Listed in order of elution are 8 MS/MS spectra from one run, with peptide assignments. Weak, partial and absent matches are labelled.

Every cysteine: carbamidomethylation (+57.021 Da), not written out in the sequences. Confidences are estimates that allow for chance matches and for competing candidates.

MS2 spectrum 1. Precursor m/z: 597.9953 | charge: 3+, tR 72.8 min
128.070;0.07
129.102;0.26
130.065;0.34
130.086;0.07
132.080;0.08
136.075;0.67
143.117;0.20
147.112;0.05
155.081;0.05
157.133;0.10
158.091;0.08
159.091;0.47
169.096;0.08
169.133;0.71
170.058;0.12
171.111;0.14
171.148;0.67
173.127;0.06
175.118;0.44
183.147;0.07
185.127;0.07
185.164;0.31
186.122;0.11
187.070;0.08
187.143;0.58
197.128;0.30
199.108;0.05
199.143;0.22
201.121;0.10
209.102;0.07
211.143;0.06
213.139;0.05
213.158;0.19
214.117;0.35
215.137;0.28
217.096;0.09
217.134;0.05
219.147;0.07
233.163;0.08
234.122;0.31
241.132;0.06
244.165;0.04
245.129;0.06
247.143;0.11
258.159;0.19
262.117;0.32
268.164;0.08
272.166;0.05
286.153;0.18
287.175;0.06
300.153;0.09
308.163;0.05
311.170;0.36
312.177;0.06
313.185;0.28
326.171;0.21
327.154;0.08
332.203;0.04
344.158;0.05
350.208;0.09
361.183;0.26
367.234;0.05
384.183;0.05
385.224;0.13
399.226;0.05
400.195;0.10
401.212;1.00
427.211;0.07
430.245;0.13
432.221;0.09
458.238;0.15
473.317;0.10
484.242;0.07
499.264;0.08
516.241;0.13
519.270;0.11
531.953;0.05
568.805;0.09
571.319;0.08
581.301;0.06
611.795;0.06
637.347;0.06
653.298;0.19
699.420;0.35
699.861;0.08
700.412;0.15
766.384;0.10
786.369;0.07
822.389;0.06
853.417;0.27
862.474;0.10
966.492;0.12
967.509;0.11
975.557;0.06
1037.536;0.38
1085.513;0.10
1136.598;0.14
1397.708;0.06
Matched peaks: [(158.091, "y1-NH3+"), (171.148, "a2+"), (175.118, "y1+"), (199.143, "b2+"), (286.153, "y2-H2O+"), (311.170, "int PVN"), (327.154, "y5++"), (361.183, "int VNF"), (384.183, "y3-NH3+"), (401.212, "y3+"), (427.211, "y7++"), (432.221, "int NFVA"), (458.238, "int PVNF"), (516.241, "y4+"), (519.270, "y9++"), (531.953, "y14+++"), (568.805, "y10++"), (653.298, "y5+"), (766.384, "y6+"), (853.417, "y7+"), (966.492, "y8+"), (1037.536, "y9+"), (1136.598, "y10+"), (1397.708, "y12+")]
Likeliest peptide: VVPVNFVALSLHDPER (99%)

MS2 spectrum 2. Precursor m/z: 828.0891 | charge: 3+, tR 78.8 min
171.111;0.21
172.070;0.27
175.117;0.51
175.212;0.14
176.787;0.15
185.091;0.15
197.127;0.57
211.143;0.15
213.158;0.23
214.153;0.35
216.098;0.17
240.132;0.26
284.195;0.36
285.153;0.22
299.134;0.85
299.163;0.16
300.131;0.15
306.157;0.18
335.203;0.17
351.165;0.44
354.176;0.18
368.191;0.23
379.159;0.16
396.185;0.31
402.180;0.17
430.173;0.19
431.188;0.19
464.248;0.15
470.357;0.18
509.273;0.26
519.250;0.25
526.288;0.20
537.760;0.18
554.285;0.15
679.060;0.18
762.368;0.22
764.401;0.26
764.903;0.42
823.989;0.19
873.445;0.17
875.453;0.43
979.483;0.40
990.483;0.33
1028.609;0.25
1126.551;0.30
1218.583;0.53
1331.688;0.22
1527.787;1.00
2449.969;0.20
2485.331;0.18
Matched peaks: [(175.117, "y1+"), (214.153, "a2+"), (285.153, "int LGN"), (299.134, "int PSN"), (396.185, "b4-NH3+"), (430.173, "int PSNM"), (509.273, "b5-NH3+"), (519.250, "y4+"), (526.288, "b5+"), (762.368, "y6+"), (764.401, "y13++"), (764.903, "y13++ iso1"), (875.453, "y7+"), (990.483, "y8+"), (1218.583, "y10+"), (1331.688, "y11+"), (1527.787, "y13+")]
Likeliest peptide: QLGNLPSNMPVIEVDLKDNTER (90%)

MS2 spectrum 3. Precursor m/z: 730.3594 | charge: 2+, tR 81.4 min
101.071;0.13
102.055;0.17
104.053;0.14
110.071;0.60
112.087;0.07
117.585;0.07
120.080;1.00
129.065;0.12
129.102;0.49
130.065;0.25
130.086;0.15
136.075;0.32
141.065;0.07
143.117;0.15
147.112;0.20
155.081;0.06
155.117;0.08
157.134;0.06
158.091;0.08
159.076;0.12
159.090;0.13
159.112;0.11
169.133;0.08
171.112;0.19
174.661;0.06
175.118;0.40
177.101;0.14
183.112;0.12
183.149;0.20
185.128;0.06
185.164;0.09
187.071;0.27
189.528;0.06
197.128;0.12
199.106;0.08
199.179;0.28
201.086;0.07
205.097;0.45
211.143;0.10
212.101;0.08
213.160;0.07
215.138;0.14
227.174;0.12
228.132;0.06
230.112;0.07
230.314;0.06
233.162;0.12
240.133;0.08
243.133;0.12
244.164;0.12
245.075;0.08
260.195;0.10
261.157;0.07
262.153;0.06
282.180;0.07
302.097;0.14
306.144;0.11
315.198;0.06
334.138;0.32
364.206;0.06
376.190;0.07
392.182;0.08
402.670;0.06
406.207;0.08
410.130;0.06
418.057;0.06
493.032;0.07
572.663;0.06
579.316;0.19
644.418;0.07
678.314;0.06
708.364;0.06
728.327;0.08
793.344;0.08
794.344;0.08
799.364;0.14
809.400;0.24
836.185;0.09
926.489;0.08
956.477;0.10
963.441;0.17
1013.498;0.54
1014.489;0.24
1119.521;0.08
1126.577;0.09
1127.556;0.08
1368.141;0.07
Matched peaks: [(102.055, "immonium E"), (112.087, "immonium R-NH3"), (120.080, "immonium F"), (158.091, "y1-NH3+"), (175.118, "y1+"), (177.101, "a2+"), (205.097, "b2+"), (306.144, "a3+"), (334.138, "b3+"), (406.207, "y3-NH3+"), (579.316, "y5+"), (708.364, "y6+"), (809.400, "y7+"), (956.477, "y8+"), (1013.498, "y9+"), (1126.577, "y10+")]
Likeliest peptide: FGELGFTEGVTFR (99%)

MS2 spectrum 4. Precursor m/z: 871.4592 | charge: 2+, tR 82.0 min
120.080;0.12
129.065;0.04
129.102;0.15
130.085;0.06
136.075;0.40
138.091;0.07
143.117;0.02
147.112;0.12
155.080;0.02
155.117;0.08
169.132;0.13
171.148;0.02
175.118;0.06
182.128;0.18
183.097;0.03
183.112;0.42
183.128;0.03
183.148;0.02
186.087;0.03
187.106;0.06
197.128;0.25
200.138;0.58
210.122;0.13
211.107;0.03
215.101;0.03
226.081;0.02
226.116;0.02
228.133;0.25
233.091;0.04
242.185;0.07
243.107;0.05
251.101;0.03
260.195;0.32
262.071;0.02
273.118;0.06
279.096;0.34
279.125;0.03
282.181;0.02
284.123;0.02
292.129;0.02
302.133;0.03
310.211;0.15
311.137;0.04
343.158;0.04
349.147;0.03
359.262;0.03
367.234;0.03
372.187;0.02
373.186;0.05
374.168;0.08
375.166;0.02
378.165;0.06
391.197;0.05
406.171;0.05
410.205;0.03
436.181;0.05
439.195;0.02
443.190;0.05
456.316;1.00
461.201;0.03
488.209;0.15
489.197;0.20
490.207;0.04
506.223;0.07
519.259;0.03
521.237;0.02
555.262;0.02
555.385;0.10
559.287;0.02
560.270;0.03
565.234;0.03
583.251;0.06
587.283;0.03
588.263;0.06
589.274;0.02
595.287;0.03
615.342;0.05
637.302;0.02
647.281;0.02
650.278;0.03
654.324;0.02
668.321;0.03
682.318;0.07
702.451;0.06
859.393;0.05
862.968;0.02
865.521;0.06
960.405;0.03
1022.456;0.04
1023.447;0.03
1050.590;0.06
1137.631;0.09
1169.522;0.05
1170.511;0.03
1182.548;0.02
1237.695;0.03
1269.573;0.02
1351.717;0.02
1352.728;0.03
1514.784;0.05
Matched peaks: [(120.080, "immonium F"), (129.102, "y1-H2O+"), (130.085, "y1-NH3+"), (136.075, "immonium Y"), (147.112, "y1+"), (169.132, "int VP-CO"), (186.087, "int GQ"), (187.106, "int VS"), (197.128, "int VP"), (200.138, "a2+"), (210.122, "b2-H2O+"), (211.107, "b2-NH3+"), (215.101, "int DV"), (228.133, "b2+"), (242.185, "y2-H2O+"), (251.101, "int YD-CO"), (260.195, "y2+"), (273.118, "int SGQ"), (279.096, "int YD"), (284.123, "int DVS-H2O"), (292.129, "int QY"), (302.133, "int DVS"), (310.211, "int PVL"), (311.137, "int YF"), (349.147, "int GQY"), (359.262, "y3+"), (372.187, "int VSGQ"), (373.186, "b3-H2O+"), (374.168, "b3-NH3+"), (378.165, "int VYD"), (391.197, "b3+"), (410.205, "int YFV"), (436.181, "int SGQY"), (439.195, "int QYF"), (456.316, "y4+"), (488.209, "b4-H2O+"), (489.197, "b4-NH3+"), (506.223, "b4+"), (555.385, "y5+"), (587.283, "b5-H2O+"), (588.263, "b5-NH3+"), (702.451, "y6+"), (859.393, "b8-H2O+"), (865.521, "y7+"), (1022.456, "b9-H2O+"), (1023.447, "b9-NH3+"), (1050.590, "y9+"), (1137.631, "y10+"), (1169.522, "b10-H2O+"), (1170.511, "b10-NH3+"), (1269.573, "b11-NH3+"), (1351.717, "y12+"), (1352.728, "y12+ iso1"), (1514.784, "y13+")]
Likeliest peptide: QVYDVSGQYFVPVLK (99%)

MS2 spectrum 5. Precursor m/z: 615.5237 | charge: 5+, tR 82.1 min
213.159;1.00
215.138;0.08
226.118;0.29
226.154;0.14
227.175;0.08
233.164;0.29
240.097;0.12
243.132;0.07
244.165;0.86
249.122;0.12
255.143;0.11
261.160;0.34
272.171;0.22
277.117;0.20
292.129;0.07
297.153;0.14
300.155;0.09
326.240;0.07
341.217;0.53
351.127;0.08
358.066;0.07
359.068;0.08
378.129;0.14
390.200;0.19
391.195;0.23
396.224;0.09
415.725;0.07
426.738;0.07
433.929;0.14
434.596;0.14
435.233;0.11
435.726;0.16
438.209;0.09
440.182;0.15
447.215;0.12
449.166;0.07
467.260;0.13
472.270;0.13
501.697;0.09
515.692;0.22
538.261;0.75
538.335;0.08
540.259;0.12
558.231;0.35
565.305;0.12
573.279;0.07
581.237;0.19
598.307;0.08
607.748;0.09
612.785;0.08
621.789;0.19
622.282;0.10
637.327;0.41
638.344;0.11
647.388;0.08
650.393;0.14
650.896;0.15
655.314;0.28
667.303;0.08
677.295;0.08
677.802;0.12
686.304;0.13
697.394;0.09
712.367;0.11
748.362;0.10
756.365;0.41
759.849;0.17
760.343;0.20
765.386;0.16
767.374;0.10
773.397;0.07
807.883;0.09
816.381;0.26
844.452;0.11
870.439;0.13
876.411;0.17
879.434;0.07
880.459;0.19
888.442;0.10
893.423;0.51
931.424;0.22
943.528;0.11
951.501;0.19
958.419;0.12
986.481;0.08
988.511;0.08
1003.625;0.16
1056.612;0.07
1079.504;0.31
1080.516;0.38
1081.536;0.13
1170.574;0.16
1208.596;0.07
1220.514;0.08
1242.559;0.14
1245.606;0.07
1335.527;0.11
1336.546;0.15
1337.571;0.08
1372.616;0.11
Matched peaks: [(213.159, "b2+"), (226.154, "y2-H2O+"), (244.165, "y2+"), (433.929, "y12+++"), (650.393, "y12++"), (650.896, "y12++ iso1"), (1003.625, "y9+"), (1081.536, "b9-H2O+"), (1170.574, "b10+")]
Likeliest peptide: VIYQDEHTLAFDDINPQAPVHSLIIPK (60%)
Probably mixed in: VILFEYWHTGYYPR (3+, m/z 615.31): y2+ 272.171, b3+ 326.240, y3+ 435.233, y5+ 655.314, y6+ 756.365, y7+ 893.423, y8+ 1079.504, y9+ 1242.559

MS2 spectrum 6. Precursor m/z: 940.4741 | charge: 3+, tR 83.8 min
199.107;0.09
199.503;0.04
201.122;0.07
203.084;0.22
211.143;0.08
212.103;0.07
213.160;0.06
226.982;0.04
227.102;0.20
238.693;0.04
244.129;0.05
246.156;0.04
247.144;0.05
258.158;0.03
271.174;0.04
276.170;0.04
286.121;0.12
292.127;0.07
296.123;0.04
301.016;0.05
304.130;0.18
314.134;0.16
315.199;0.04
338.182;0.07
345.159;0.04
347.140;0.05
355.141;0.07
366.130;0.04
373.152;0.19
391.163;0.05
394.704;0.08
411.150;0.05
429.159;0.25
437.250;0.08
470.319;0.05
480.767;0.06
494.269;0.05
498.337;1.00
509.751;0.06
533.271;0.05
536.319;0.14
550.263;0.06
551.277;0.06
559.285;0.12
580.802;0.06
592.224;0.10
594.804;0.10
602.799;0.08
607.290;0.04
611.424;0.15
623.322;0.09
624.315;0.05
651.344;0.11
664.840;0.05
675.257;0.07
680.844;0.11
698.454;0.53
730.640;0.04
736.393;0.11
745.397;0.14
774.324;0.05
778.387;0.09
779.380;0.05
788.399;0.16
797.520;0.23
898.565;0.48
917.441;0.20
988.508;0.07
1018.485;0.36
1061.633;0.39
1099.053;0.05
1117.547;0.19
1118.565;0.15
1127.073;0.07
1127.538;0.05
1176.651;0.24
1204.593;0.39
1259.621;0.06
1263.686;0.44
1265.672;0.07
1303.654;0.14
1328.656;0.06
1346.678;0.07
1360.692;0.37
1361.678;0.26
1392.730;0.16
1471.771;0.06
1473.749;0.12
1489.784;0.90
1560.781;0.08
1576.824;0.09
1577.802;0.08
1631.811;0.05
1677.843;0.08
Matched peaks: [(212.103, "int GPG"), (244.129, "int GVS"), (258.158, "b2-H2O+"), (276.170, "b2+"), (338.182, "y2+"), (394.704, "y6++"), (437.250, "y3+"), (509.751, "y8++"), (536.319, "y4+"), (550.263, "b4-NH3+"), (559.285, "b10++"), (594.804, "b11++"), (602.799, "y10++"), (607.290, "b5-NH3+"), (624.315, "b5+"), (651.344, "y5+"), (664.840, "b13-H2O++"), (680.844, "y12++"), (778.387, "b7+"), (788.399, "y6+"), (917.441, "y7+"), (988.508, "b9+"), (1018.485, "y8+"), (1117.547, "b10+"), (1118.565, "y22-NH3++"), (1127.073, "y22++"), (1204.593, "y10+"), (1259.621, "b12+"), (1303.654, "y11+"), (1328.656, "b13-H2O+"), (1346.678, "b13+"), (1360.692, "y12+"), (1473.749, "y13+"), (1560.781, "y14+"), (1631.811, "y15+")]
Likeliest peptide: KFYQGPGPLEAASLGVSVTEHDVVYR (90%)

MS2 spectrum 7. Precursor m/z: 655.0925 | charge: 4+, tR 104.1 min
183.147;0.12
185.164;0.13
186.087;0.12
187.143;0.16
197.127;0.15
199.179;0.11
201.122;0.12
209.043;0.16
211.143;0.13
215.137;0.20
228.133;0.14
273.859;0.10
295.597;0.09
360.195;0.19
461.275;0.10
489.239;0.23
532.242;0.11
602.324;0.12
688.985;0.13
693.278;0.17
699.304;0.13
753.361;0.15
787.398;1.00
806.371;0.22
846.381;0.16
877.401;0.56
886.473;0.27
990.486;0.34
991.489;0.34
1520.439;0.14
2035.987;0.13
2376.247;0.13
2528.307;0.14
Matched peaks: [(186.087, "int AN"), (187.143, "int LT-CO"), (197.127, "int LT-H2O"), (215.137, "int LT"), (228.133, "int QV"), (360.195, "y3+"), (489.239, "y4+"), (602.324, "y5+"), (693.278, "b5+"), (787.398, "y8+"), (806.371, "b6+"), (877.401, "b7+"), (886.473, "y9+"), (990.486, "b8+"), (991.489, "b8+ iso1")]
Likeliest peptide: YREDELALLTTIANQVGGAIENAR (90%)

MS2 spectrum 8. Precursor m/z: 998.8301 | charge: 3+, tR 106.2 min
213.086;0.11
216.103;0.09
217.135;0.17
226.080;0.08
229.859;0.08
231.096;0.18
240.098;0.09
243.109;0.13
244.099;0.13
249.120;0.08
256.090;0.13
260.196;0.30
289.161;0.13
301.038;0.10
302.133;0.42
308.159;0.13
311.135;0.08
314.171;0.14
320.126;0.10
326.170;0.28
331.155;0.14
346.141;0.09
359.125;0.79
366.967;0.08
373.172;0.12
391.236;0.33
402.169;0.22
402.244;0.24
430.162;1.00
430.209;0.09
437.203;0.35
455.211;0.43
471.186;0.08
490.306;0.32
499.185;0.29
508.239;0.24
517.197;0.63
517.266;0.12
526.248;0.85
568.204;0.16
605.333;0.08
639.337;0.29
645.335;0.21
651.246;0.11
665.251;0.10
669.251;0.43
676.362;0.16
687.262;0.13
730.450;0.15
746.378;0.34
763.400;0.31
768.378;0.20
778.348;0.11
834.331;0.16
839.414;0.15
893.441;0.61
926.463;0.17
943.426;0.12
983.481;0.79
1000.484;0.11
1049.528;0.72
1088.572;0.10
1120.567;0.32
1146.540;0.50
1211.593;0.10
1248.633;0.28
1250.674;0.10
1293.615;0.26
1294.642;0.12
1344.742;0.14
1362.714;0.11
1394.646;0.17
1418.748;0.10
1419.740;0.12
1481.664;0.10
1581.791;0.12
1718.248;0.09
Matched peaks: [(289.161, "y2+"), (302.133, "int TEA"), (314.171, "int EAI"), (326.170, "b3-NH3+"), (402.244, "y3+"), (455.211, "b4-NH3+"), (517.266, "y4+"), (526.248, "b5-NH3+"), (639.337, "b6-NH3+"), (645.335, "y5+"), (746.378, "y6+"), (768.378, "b7-NH3+"), (839.414, "b8-NH3+"), (893.441, "y7+"), (1049.528, "y9+"), (1120.567, "y10+"), (1248.633, "y11+"), (1418.748, "y13+"), (1419.740, "y13+ iso1"), (1581.791, "y14+")]
Likeliest peptide: QLTEAIEALNQSDYGLQAGVFTQDINR (90%)

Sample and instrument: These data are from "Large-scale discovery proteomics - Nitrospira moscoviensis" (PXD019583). The specimen is from Nitrospira moscoviensis. Digested with trypsin. Measurements were performed with Q Exactive as the instrument.